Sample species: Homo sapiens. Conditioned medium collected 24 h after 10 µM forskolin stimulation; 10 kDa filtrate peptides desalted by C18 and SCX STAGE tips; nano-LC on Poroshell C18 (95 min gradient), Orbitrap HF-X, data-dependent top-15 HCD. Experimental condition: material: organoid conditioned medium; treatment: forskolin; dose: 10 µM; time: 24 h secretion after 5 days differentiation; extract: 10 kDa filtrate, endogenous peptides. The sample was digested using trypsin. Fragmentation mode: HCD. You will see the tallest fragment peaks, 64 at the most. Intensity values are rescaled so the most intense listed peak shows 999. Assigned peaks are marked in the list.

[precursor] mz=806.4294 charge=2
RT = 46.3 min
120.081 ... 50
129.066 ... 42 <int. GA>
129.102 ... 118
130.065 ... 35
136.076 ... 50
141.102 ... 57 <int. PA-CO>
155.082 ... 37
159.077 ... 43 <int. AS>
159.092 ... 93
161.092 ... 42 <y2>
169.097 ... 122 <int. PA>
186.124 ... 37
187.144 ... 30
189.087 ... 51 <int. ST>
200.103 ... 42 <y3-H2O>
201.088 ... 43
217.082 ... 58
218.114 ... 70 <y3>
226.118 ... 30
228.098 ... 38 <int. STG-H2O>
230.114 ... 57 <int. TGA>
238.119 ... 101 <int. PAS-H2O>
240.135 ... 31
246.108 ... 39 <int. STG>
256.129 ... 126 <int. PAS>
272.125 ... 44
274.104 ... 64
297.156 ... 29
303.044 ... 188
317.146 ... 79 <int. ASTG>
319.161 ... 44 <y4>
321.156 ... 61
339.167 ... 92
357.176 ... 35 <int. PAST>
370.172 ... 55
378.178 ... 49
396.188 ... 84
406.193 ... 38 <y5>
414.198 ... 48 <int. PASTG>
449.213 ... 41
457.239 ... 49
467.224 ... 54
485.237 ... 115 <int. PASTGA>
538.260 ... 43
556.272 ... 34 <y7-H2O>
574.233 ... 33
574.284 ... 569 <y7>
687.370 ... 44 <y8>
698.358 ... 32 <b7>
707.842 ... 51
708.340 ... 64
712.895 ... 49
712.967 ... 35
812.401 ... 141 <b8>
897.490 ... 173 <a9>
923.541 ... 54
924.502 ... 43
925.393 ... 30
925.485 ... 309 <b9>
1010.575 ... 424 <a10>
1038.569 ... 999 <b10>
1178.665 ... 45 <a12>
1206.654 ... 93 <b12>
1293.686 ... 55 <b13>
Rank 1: DGRGALQNIIPASTGAA (prob. 99%)
PTMs: none | Theoretical neutral mass: 1610.8376 Da | Error: +4.1 ppm | Matched intensity: 69% | Bonds covered: 8 of 16 | Protein match: Glyceraldehyde-3-phosphate dehydrogenase (GAPDH, P04406) | Protein positions: 198-214 | Species: Homo sapiens | Neutral mass: 1610.844 Da | Termini: one end was not made by the enzyme | Order not shown by the fragments: D1-Q7, P11-A12